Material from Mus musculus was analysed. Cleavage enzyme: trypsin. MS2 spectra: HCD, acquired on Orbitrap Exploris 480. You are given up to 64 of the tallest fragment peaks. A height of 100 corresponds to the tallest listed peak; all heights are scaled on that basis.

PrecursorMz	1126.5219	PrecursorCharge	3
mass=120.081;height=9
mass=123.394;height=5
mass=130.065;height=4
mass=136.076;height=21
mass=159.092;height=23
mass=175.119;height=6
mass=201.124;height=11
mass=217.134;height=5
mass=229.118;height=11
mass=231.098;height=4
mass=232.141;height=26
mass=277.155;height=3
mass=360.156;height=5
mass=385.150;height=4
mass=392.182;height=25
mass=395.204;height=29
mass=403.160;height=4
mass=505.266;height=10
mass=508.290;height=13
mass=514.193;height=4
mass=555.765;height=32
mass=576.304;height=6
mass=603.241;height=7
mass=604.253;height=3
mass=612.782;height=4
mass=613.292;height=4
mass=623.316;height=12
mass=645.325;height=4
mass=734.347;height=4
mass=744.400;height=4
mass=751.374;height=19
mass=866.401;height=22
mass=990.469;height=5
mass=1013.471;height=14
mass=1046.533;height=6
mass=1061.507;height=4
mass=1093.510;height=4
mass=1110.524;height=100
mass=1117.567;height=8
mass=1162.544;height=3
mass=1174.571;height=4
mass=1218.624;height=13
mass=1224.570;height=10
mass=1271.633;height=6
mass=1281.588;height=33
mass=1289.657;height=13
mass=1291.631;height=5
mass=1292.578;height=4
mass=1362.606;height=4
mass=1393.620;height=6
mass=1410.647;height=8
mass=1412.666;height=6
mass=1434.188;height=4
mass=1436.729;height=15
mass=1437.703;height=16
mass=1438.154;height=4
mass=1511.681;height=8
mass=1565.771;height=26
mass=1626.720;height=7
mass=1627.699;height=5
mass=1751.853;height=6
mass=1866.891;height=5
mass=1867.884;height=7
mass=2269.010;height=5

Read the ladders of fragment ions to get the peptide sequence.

The precursor sits at m/z 1126.5219 with charge 3+, so the neutral mass is 3376.544 Da.

The y ions, taken from the C-terminus, build up from water plus a proton (19.018):
y1 175.119: +156.101 = R
y2 232.141: +57.022 = G
y3 395.204: +163.063 = Y
y4 508.290: +113.086 = L/I
y5 623.316: +115.026 = D
y6 751.374: +128.058 = Q
y7 866.401: +115.027 = D
y8 1013.471: +147.070 = F
y9 1110.524: +97.053 = P
y10 1224.570: +114.046 = N
y11 1281.588: +57.018 = G
y13 1511.681: +230.093 = a gap that fits E + T, or M + V (order open)
y14 1626.720: +115.039 = D
Gap from the last y ion to MH+: 1750.83 = a stretch of undetermined residues

Series: b; read from: N-terminus; start: a proton (1.007):
b2 229.118: +228.111 = a gap that fits D + L/I, or E + V, or M + P (order open)
b3 392.182: +163.064 = Y
b4 505.266: +113.084 = L/I
b5 576.304: +71.038 = A
b? 1046.533: +470.229 = a stretch of undetermined residues
b? 1117.567: +71.034 = A
b? 1218.624: +101.057 = T
b? 1289.657: +71.033 = A
b? 1436.729: +147.072 = F
b? 1565.771: +129.042 = E
b? 1751.853: +186.082 = W
b? 1866.891: +115.038 = D

So far the sequence reads [228.111]YLA[470.229]ATAFEWD[230.093]GNPFDQDLYGR, with masses in place of the unread parts. L stands for leucine or isoleucine, which have the same mass.

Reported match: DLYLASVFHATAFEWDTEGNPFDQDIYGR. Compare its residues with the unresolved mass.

DL accounts for the 228.111 gap (calc. 228.111).
SVFH accounts for the 470.229 gap (calc. 470.228).
TE accounts for the 230.093 gap (calc. 230.090).
Peptide mass: 3376.531 Da (calculated).

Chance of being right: 99%
Fragment annotation: 175.119: y1, 232.141: y2, 395.204: y3, 508.290: y4, 623.316: y5, 751.374: y6, 866.401: y7, 1013.471: y8, 1110.524: y9, 555.765: y9^2+, 1224.570: y10, 612.782: y10^2+, 1281.588: y11, 1511.681: y13, 1626.720: y14, 229.118: b2, 392.182: b3, 505.266: b4, 576.304: b5, 1046.533: b9, 1117.567: b10, 1218.624: b11, 1289.657: b12, 645.325: b12^2+, 1436.729: b13, 1565.771: b14, 1751.853: b15, 1866.891: b16, 734.347: y6-17, 744.400: b7-18, 1271.633: b12-18, 201.124: a2, 231.098: int TE, 277.155: int LY, 360.156: int PFD, 385.150: int WDT-18, 403.160: int WDT, 603.241: int PFDQD, 120.081: imm F, 136.076: imm Y, 159.092: imm W, 1867.884: b16 isotope